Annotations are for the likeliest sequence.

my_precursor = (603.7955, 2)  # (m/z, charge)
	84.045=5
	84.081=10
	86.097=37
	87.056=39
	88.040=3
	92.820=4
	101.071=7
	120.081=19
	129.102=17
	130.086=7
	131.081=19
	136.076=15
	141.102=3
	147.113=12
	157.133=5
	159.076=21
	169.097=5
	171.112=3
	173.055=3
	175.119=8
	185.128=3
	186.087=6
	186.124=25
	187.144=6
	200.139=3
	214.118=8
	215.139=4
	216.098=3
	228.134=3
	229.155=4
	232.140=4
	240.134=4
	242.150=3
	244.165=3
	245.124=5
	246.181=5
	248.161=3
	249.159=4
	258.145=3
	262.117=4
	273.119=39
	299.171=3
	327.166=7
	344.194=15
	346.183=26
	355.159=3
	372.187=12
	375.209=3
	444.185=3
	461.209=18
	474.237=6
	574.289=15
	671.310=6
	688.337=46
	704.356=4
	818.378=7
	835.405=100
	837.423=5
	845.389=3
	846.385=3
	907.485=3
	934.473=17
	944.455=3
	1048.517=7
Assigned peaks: 175.12 = y1, 232.14 = y2, 346.18 = y3, 461.21 = y4, 574.29 = y5, 688.34 = y6, 835.41 = y7, 934.47 = y8, 1048.52 = y9, 159.08 = b2, 273.12 = b3, 372.19 = b4, 444.19 = y4-NH3, 671.31 = y6-NH3, 818.38 = y7-NH3, 355.16 = b4-NH3, 131.08 = a2, 245.12 = a3, 344.19 = a4, 186.09 = int(AN), 186.12 = int(NV-CO), 200.14 = int(NL-CO), 214.12 = int(NV), 228.13 = int(NL), 262.12 = int(FN), 86.10 = imm(L/I), 87.06 = imm(N), 88.04 = imm(D), 120.08 = imm(F)
Plausible peptides: {"SANVFNLDNGR": 0.99}
Modifications: none; Formula: C50H79N17O18; Matched intensity: 74%; Bond coverage: 9 of 10; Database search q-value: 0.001; Protein match: TonB-dependent receptor, plug (PBR_0363, D8DY14); Species: Segatella baroniae; Observed mass: 1205.576 Da; Termini: one end was not made by the enzyme

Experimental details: Sample: Segatella baroniae B14. The sample: strain: B14; material: cells; medium: M2-B. The proteins underwent trypsin digestion. For these measurements the instrument was Q Exactive HF and fragmentation was done by HCD.